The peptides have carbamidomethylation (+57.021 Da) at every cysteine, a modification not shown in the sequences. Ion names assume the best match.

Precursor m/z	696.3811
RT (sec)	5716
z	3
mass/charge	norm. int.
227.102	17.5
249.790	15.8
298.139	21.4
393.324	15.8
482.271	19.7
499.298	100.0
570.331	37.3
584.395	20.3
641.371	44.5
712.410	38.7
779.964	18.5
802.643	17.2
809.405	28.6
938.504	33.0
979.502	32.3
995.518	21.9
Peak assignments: y4 at 499.298; y5 at 570.331; y6 at 641.371; y7 at 712.410; y9 at 938.504; y10 at 995.518; b9 at 809.405; b11 at 979.502; y4-NH3 at 482.271; PE internal at 227.102; PEA internal at 298.139
Shortlist:
* LPGEGNAGLLGLGPEAAAPGK(+42.01)R: highly likely
Mods: acetylation on K21
Calculated mass: 2086.1171 Da
Precursor error: +2.1 ppm
Intensity explained: 82%
Bonds covered: 8 of 21
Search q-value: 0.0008
From protein: Bromodomain-containing protein 2 (BRD2, P25440)
Species: Homo sapiens
Precursor neutral mass: 2086.121 Da
Residues the ladder does not order: L1-L9, L10-G11, P14-E15, P19-R22

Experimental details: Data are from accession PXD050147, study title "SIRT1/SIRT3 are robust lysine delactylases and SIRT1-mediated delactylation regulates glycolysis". The sample was taken from Homo sapiens. HepG2 cell lysates were digested in solution with trypsin. Peptides were enriched with pan anti-Kla or pan anti-Kac antibody beads in NETN buffer, eluted with 0.1% TFA, and analysed label-free on a Q Exactive HF. Recorded for this sample: strain: HepG2; material: cells; health: hepatoblastoma; genotype: wild type; extract: lysine acetylation peptide enrichment (pan anti-Kac). The enzyme used for digestion was trypsin. Data were collected with HCD fragmentation on Q Exactive HF.